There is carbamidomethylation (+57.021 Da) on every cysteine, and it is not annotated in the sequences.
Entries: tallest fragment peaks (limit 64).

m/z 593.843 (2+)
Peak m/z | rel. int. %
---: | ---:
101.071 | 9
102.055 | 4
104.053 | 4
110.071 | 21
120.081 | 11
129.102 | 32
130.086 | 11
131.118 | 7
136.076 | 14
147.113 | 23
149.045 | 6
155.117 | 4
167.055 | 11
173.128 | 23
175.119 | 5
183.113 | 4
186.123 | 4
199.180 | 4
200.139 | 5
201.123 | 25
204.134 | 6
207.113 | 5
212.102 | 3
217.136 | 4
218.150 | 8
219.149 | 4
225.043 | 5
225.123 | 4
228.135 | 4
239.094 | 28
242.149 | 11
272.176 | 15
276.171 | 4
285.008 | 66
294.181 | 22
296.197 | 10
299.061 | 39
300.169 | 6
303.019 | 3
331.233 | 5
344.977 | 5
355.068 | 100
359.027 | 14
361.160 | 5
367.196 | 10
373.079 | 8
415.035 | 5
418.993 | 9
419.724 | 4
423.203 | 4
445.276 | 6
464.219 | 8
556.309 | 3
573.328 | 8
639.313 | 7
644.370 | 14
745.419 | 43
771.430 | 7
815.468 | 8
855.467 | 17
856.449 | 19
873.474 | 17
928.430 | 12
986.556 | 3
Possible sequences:
  LSIQTAQNLAK: confident, 99%
Molecular formula: C51H91N15O17
Matched intensity: 35%
Source protein: Mrx21 protein (DASC09_000720, A0AAV5QDM4)
Residues: 148-158
Neutral mass: 1185.671 Da
Order not shown by the fragments: L1-S2
Fragment matches: immonium Q at 101.07; y(1)-H2O at 129.10; y(1)-NH3 at 130.09; y(1) at 147.11; a(2) at 173.13; b(2)-H2O at 183.11; y(2)-H2O at 200.14; b(2) at 201.12; y(2) at 218.15; b(3)-H2O at 296.20; y(3) at 331.23; y(4) at 445.28; y(5)-NH3 at 556.31; y(5) at 573.33; y(6) at 644.37; y(7) at 745.42; y(8)-H2O at 855.47; b(8) at 856.45; y(8) at 873.47; y(9) at 986.56

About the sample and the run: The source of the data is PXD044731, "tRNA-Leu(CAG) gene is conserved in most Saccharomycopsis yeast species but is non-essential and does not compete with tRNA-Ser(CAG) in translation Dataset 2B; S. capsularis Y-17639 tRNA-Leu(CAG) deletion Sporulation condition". The sample was sourced from Saccharomycopsis capsularis. Recorded for this sample: strain: NRRL Y-17639; genotype: tRNA-Leu(CAG) deletion; material: cells; treatment: sporulation condition; medium: YM agar; time: 24 days at 25 °C. Enzyme used for proteolysis: trypsin. The mass spectrometer was Q Exactive. Fragment peaks have been charge-reduced to 1+ wherever their charge could be determined.